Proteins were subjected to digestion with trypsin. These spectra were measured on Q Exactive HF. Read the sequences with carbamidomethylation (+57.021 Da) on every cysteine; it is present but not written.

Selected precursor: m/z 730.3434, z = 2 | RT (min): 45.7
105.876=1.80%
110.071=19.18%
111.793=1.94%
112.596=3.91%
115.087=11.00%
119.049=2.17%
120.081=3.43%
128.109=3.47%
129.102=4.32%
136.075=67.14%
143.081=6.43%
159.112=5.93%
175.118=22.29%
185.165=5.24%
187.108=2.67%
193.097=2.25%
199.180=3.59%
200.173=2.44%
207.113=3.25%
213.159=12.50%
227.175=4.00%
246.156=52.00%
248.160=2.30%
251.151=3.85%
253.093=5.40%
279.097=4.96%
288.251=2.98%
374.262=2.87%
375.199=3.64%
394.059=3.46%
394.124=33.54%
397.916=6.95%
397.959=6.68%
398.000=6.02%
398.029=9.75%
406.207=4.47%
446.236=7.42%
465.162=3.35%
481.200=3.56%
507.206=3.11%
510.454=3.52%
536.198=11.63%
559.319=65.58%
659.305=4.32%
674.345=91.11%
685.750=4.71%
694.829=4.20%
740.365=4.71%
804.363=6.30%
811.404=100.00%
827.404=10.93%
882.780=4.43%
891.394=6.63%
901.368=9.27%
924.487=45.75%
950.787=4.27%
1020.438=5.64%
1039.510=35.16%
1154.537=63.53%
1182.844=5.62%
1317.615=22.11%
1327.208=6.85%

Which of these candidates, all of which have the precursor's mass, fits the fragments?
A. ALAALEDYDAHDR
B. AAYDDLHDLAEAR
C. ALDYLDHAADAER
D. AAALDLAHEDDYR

Select B (AAYDDLHDLAEAR).

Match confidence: secure
Ions assigned: y7 811.404 | y6 674.345 | immonium Y 136.075 | y5 559.319 | y10 1154.537 | y2 246.156 | y8 924.487 | y9 1039.510 | int(YDD) 394.124 | y1 175.118 | y11 1317.615 | immonium H 110.071 | b5 536.198 | a2 115.087 | b8 901.368 | y4 446.236 | b2 143.081 | int(HD) 253.093 | int(YD) 279.097 | y7^2 406.207 | y11^2 659.305 | y12^2 694.829 | int(LH) 251.151 | y3 375.199 | int(DDLH) 481.200 | int(AYDD) 465.162 | int(YDDL) 507.206